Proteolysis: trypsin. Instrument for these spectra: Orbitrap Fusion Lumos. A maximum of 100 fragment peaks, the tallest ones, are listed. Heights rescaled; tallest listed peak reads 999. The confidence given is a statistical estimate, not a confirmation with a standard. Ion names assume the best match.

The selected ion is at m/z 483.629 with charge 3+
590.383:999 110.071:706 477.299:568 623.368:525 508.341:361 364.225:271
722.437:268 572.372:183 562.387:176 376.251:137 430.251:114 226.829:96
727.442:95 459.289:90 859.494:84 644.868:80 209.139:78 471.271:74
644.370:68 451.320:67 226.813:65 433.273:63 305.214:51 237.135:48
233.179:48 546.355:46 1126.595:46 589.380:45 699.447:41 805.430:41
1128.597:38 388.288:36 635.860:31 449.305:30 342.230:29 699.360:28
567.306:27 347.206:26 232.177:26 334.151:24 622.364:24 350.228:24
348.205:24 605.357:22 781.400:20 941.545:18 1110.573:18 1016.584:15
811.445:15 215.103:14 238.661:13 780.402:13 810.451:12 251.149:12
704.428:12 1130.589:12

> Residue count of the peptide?
The peptide has 8 residues.

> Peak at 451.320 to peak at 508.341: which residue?
The gap comes to 57.021. The residue that fits is glycine (G), residue mass 57.021.

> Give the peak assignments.
  110.071 imm(H)
  209.139 internal-HV-28
  215.103 internal-VD
  237.135 internal-HV
  251.149 internal-IH
  305.214 tag ion
  364.225 b4(2+)
  376.251 b1
  430.251 y5(2+)
  449.305 a2
  451.320 y1
  459.289 b2-18
  471.271 b6(2+)
  477.299 b2
  508.341 y2
  562.387 a3
  572.372 b3-18
  590.383 b3
  605.357 y3-18
  623.368 y3
  699.447 a4
  704.428 y4-18
  722.437 y4
  727.442 b4
  859.494 y5
  941.545 b6

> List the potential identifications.
* [TMTpro]-ATIHVDGK[TMTpro]: near certain

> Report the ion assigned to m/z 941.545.
m/z 941.545 is identified as b6, representing the first 6 residues (ATIHVD), charge 1+.

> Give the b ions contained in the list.
b1, b2, b3, b4 and b6.

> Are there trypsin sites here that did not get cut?
Missed cleavages: none.